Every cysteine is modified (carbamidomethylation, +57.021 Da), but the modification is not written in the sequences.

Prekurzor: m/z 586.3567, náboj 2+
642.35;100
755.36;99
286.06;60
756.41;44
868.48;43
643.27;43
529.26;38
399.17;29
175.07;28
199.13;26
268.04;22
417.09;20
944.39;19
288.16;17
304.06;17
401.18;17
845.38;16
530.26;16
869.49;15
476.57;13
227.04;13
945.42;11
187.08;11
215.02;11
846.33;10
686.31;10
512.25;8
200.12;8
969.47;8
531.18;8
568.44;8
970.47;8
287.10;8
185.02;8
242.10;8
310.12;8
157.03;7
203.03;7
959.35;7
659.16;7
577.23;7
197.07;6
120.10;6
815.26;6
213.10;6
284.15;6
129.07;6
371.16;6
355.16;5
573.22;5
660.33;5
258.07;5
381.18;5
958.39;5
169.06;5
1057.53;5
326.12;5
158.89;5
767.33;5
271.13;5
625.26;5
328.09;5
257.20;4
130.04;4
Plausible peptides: {"DSTLILQLLR": "99%"}
PTMs: none | Molecular formula: C52H94N14O16 | Error: +1.4 ppm | Share of listed intensity explained: 59% | Bonds covered: 8 of 9 | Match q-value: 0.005 | Species: Exaiptasia diaphana | Residues the ladder does not order: D1-S2
Marked peaks: 157.03 = y1-H2O; 175.07 = y1; 185.02 = b2-H2O; 203.03 = b2; 271.13 = y2-NH3; 286.06 = b3-H2O; 288.16 = y2; 304.06 = b3; 399.17 = b4-H2O; 401.18 = y3; 417.09 = b4; 512.25 = b5-H2O or y4-NH3; 529.26 = y4; 577.23 = precursor-H2O++; 642.35 = y5; 755.36 = y6; 756.41 = y6 isotope; 868.48 = y7; 869.49 = y7 isotope; 969.47 = y8

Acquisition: In terms of species, the sample is from Exaiptasia diaphana. Conditions of this sample: material: host tissue fraction (symbionts removed). Proteolysis was carried out with trypsin. Instrument used: Orbitrap Fusion Lumos. Fragmentation used: HCD. MS2 resolution: low (0.5 m/z tolerance).